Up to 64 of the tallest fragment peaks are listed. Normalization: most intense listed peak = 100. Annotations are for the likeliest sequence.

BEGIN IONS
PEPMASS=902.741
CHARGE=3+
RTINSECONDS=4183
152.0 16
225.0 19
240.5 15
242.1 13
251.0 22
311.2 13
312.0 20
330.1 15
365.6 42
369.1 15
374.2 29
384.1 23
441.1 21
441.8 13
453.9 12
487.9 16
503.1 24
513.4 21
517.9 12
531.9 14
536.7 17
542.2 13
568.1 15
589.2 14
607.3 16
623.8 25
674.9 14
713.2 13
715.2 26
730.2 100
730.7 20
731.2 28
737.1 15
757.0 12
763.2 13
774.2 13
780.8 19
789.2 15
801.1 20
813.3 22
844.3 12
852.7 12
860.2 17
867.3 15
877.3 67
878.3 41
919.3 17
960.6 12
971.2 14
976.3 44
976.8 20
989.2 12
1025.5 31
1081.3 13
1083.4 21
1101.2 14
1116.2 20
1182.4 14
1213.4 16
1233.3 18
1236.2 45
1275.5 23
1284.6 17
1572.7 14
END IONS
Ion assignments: y3 374.2 | y7 730.2 | y7(2+) 365.6 | y8 877.3 | y9 976.3 | b2 242.1 | b4 384.1 | b7 789.2 | b11 1116.2 | b15(2+) 737.1 | b16(2+) 780.8 | b20(2+) 989.2 | y7-NH3 713.2 | b2-NH3 225.0 | y12 or y25(2+) 1233.3 | y8 iso1 878.3
Suggested sequence: LQAAM(+15.99)EEAQGAEGGNSGIVM(+15.99)PDGSQAR - highly likely, 90%
Modifications: oxidation on M5 and oxidation on M20
Molecular formula: C107H176N34O44S2
Theoretical neutral mass: 2705.2021 Da
Share of listed intensity explained: 37%
Bond coverage: 10 of 26
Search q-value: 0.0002
Source protein: Protein-export protein SecB (secB, Q0KET5)
Location: 145-171
Organism: Cupriavidus necator
Neutral mass: 2705.201 Da
Order not fixed by the main ion series: L1-Q2, M5-E7, A8-A11, E12-N15, G17-I18, P21-S24, Q25-R27

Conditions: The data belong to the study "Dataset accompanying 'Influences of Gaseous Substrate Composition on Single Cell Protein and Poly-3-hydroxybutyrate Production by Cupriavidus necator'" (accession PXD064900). The sample derives from Cupriavidus necator H16. The digesting enzyme was trypsin. Spectra from Orbitrap Fusion Lumos. Low-resolution MS/MS; allow 0.5 m/z on fragment masses.